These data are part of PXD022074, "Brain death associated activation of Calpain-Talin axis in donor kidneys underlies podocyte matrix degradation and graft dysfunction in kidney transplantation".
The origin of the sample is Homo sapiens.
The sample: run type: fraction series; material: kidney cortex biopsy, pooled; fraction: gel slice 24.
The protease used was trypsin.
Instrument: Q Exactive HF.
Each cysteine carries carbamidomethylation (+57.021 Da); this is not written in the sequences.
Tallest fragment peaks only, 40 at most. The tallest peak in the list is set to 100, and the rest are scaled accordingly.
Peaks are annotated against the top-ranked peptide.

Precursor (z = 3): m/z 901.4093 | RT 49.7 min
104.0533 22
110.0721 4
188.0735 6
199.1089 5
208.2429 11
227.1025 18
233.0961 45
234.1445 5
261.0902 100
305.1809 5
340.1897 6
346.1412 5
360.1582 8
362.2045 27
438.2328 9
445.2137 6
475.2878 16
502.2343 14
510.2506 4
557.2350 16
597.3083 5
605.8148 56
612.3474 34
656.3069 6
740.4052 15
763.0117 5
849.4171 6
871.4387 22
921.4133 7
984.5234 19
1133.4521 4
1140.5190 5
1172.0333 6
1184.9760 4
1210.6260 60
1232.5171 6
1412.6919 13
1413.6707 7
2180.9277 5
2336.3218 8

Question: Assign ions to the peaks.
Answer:
y2: 234.1445
y3: 305.1809
y4: 362.2045
y5: 475.2878
y6: 612.3474
y7: 740.4052
y8: 871.4387
y9: 984.5234
y11: 1210.6260
y11 2+: 605.8148
y13: 1412.6919
y17 2+: 921.4133
y22 2+: 1172.0333
b2: 261.0902
b3: 360.1582
y11-NH3 2+: 597.3083
a2: 233.0961
internal PT: 199.1089
internal PE: 227.1025
internal PTM(+15.99): 346.1412
internal PTM(+15.99)V: 445.2137
internal ELMQ: 502.2343
internal LMQH: 510.2506
immonium M: 104.0533
immonium H: 110.0721

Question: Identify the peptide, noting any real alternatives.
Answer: MEVGPTM(+15.99)VGDEQSDPELMQHLGASK
ID confidence: confident

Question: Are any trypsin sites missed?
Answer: Zero.

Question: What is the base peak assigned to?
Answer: m/z 261.0902 represents b2, namely the first 2 residues (ME), charge 1+.

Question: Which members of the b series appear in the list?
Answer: b2 and b3.